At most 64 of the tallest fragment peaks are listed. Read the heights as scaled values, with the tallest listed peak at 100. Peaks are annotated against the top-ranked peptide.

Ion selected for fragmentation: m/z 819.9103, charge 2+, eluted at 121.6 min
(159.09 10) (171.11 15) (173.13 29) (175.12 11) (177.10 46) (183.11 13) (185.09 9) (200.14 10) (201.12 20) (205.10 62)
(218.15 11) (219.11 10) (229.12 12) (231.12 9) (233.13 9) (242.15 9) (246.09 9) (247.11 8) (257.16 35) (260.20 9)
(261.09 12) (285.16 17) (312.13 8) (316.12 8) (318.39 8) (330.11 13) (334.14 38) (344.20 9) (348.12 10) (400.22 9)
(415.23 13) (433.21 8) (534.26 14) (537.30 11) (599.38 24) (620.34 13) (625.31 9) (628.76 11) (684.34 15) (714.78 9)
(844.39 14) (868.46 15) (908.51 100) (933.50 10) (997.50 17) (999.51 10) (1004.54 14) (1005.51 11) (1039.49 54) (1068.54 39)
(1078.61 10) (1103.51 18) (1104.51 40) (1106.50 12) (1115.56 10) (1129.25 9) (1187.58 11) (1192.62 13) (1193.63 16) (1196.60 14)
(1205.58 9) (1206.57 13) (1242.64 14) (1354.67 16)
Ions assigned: y2-H2O = 200.14, y2-NH3 = 201.12, y2 = 218.15, a4 = 257.16, b4 = 285.16, y6-CH4SO = 620.34, y6 = 684.34, y8 = 868.46, y9-CH4SO = 933.50, y9 = 997.50, y10-CH4SO = 1004.54, y10 = 1068.54, y11 = 1196.60, y13 = 1354.67
Matches: {"GGGISAQAEAIM[Oxidation]YGVAK": "almost certain, 99%"}
Formula: C70H115N19O24S
Protein match: Small ribosomal subunit protein uS9 (rpsI, O67723)
Position in protein: 86-102
Precursor neutral mass: 1637.806 Da
Residues whose order the peaks leave open: G1-I4, S5-A6, A10-I11, M12-V15, A16-K17

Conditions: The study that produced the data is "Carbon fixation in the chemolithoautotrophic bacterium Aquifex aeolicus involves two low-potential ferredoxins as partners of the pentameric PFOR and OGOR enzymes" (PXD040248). Biological source: Aquifex aeolicus. Conditions of this sample: strain: VF5; material: cells; medium: SME mineral medium with thiosulfate under H2/CO2; time: late exponential phase; extract: total protein extract (5% SDS), S-Trap digestion. Enzyme: trypsin. The instrument was Q Exactive, and the fragmentation method was HCD.